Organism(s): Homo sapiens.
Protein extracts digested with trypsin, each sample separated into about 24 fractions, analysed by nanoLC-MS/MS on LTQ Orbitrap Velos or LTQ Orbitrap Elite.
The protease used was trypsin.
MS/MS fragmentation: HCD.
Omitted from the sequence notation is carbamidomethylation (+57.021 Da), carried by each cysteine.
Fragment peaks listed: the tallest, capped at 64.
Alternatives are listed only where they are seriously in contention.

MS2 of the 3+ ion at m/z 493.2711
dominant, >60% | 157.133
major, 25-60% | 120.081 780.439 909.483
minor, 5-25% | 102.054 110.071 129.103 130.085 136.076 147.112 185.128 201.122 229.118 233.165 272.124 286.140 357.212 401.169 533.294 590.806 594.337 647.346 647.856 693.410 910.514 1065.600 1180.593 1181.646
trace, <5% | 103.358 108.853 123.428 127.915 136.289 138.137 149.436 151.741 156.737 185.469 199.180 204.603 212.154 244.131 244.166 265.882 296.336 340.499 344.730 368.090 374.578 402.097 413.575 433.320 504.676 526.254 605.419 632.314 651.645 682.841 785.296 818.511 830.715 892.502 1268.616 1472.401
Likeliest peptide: AIIDGVESVSRFGK
Probability: 99%
Formula: C65H108N18O21 | Monoisotopic mass: 1476.7936 Da | Explained intensity: 65% | Protein: Receptor-type tyrosine-protein phosphatase zeta (PTPRZ1, P23471) | Taxon: Homo sapiens | Precursor neutral mass: 1476.791 Da | Residues the ladder does not order: A1-I2, G5-V6, S10-G13
Ions assigned: 157.133 a2, 909.483 y8, 780.439 y7, 120.081 imm F, 185.128 b2, 594.337 y5, 286.140 IDG internal, 1180.593 y11, 129.103 y1-H2O, 647.346 y12^2, 590.806 y11^2, 229.118 ID internal, 147.112 y1, 130.085 y1-NH3, 272.124 DGV internal, 401.169 DGVE internal, 102.054 imm E, 693.410 y6, 533.294 y10^2, 201.122 ID-CO internal